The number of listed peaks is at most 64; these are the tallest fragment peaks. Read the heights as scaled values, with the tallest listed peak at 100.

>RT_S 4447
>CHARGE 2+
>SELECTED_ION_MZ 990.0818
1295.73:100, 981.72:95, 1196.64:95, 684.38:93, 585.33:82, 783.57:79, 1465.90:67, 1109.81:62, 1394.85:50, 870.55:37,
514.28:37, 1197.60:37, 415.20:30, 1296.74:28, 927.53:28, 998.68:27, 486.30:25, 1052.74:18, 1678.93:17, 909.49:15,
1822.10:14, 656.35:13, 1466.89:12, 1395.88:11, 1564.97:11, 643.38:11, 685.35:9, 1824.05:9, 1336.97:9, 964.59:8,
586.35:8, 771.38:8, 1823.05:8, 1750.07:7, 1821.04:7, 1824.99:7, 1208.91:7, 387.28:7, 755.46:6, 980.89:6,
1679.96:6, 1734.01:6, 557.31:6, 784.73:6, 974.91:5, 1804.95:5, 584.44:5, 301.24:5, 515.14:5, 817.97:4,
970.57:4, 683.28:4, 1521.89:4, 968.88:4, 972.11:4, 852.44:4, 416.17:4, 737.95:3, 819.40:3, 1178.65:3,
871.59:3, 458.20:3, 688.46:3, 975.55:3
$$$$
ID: [+229.1629]-ANVAVVSGAPLQGQLVAR
Certainty: high, 99%
Could also be: none found
Modifications: a TMT 6/10/11-plex tag on the N-terminus
Formula: C84[13C]4H152N25[15N]O25
Matched intensity: 85%
Bond coverage: 14 of 17
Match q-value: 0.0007
Source protein: Syntenin-1 (SDCBP, O00560)
Protein positions: 68-85
Precursor neutral mass: 1978.149 Da
Order not shown by the fragments: P10-L11, G13-Q14, L15-V16
Marked peaks: b1 = 301.24, a2 = 387.28, b2 = 415.20, b2 M+1 = 416.17, y4 = 458.20, a3 = 486.30, b3 = 514.28, b3 M+1 = 515.14, a4 = 557.31, b4 = 585.33, y6 = 643.38, a5 = 656.35, b5 = 684.38, b5 M+1 = 685.35, a6 = 755.46, y7 = 771.38, b6 = 783.57, b6 M+1 = 784.73, b7-H2O = 852.44, b7 = 870.55, b7 M+1 = 871.59, b8-H2O = 909.49, b8 = 927.53, y9-NH3 = 964.59, a9 = 970.57, b9 = 998.68, y10 = 1052.74, y11 = 1109.81, y12-H2O = 1178.65, y12 = 1196.64, y12 M+1 = 1197.60, b11 = 1208.91, y13 = 1295.73, y13 M+1 = 1296.74, b12 = 1336.97, y14 = 1394.85, y14 M+1 = 1395.88, y15 = 1465.90, y15 M+1 = 1466.89, b14 = 1521.89, y16 = 1564.97, y17 = 1678.93, y17 M+1 = 1679.96, b16 = 1734.01, b17 = 1804.95

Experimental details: The sample material stems from Homo sapiens. Sample details: material: bronchoalveolar lavage fluid supernatant; mixed groups: active TB pretreatment and end of treatment in one TMT set; extract: albumin and IgG depleted, C18 StageTip fractionated peptides; fraction: fraction 7. The digest was prepared with trypsin. Tandem mass spectra were obtained on Orbitrap Fusion Lumos by means of CID fragmentation. Expect fragment mass errors of up to 0.5 m/z.